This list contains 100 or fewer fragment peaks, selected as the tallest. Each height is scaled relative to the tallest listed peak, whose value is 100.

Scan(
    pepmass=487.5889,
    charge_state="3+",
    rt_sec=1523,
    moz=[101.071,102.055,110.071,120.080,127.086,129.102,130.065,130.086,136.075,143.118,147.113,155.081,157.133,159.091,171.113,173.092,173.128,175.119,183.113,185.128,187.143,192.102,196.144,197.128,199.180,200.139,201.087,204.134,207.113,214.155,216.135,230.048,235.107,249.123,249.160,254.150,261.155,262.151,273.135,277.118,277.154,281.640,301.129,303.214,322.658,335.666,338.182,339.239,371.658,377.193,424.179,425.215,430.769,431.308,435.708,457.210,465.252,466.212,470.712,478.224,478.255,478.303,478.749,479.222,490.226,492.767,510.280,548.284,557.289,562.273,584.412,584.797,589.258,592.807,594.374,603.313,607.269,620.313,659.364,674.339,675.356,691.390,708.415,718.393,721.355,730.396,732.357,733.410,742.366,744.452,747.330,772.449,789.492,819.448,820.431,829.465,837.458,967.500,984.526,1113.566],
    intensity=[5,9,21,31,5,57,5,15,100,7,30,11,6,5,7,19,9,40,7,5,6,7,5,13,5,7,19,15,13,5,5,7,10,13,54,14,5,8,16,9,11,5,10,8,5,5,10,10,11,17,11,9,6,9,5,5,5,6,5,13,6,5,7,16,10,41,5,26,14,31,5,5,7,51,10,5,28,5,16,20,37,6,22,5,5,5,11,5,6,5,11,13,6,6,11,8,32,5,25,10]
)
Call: LYAEFENYKKR
Estimated confidence: very high
Mods: none
Chemical formula: C68H101N17O19
Precursor mass error: -0.7 ppm
Cleavages seen: 10 of 10
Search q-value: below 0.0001
From protein: Protein GrpE (grpE, A0A2D3NEK7)
Neutral mass: 1459.745 Da
Interpreted peaks:
- immonium E, 102.055
- immonium F, 120.080
- immonium Y, 136.075
- y1, 175.119
- a2, 249.160
- b2, 277.154
- y2, 303.214
- y3, 431.308
- y7^2+, 492.767
- y8-H2O^2+, 548.284
- y8^2+, 557.289
- y9^2+, 592.807
- y4, 594.374
- y10^2+, 674.339
- y5-NH3, 691.390
- y5, 708.415
- y6-H2O, 819.448
- y6-NH3, 820.431
- y6, 837.458
- y7-NH3, 967.500
- y7, 984.526
- y8, 1113.566

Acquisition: Source species: Prevotella intermedia ATCC 25611 = DSM 20706. Protease: trypsin. For these measurements the instrument was Orbitrap Fusion Lumos.